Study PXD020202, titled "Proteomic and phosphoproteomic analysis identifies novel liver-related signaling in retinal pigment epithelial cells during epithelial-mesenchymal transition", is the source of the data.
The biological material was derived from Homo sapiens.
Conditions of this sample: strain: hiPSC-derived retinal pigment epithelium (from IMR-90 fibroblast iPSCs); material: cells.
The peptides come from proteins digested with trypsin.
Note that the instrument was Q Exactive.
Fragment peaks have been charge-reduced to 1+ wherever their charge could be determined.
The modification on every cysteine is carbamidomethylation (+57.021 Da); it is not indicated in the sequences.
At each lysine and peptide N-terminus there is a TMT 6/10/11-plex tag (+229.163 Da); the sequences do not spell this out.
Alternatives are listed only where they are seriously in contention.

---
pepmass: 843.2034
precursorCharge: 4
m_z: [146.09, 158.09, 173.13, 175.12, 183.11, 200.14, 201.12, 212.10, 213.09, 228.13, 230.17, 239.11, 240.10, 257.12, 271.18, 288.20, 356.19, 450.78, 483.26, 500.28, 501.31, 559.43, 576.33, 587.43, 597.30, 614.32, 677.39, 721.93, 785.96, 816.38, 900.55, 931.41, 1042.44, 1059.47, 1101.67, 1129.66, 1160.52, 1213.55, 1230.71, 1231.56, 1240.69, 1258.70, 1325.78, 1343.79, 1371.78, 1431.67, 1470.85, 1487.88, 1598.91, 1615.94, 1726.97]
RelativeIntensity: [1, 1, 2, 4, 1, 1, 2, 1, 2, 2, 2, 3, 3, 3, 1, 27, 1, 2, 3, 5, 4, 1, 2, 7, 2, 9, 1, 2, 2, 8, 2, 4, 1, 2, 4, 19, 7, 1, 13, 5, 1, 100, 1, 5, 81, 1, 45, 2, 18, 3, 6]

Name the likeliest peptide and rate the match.
* KPSETQELVQQVLSLATQDSDNPDLR, 0.99

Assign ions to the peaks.
158.09 is y1-NH3; 173.13 is int. LS-CO; 175.12 is y1; 183.11 is int. LS-H2O; 200.14 is int. VQ-CO; 201.12 is int. LS; 212.10 is int. NP; 213.09 is int. PD; 228.13 is int. VQ; 230.17 is whole tag; 257.12 is int. QQ; 271.18 is y2-NH3; 288.20 is y2; 356.19 is int. VQQ; 450.78 is b4^2+; 483.26 is y4-NH3; 500.28 is y4; 501.31 is b5^2+; 559.43 is a1; 587.43 is b1; 597.30 is y5-NH3; 614.32 is y5; 677.39 is b8-H2O^2+; 816.38 is y7; 900.55 is b4; 931.41 is y8; 1042.44 is y9-NH3; 1059.47 is y9; 1101.67 is a6; 1129.66 is b6; 1160.52 is y10; 1213.55 is y11-H2O; 1230.71 is a7; 1231.56 is y11; 1240.69 is b7-H2O; 1258.70 is b7; 1343.79 is a8; 1371.78 is b8; 1431.67 is y13; 1470.85 is b9; 1598.91 is b10; 1726.97 is b11

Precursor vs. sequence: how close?
The deviation from the calculated m/z of 843.2030 is +0.5 ppm.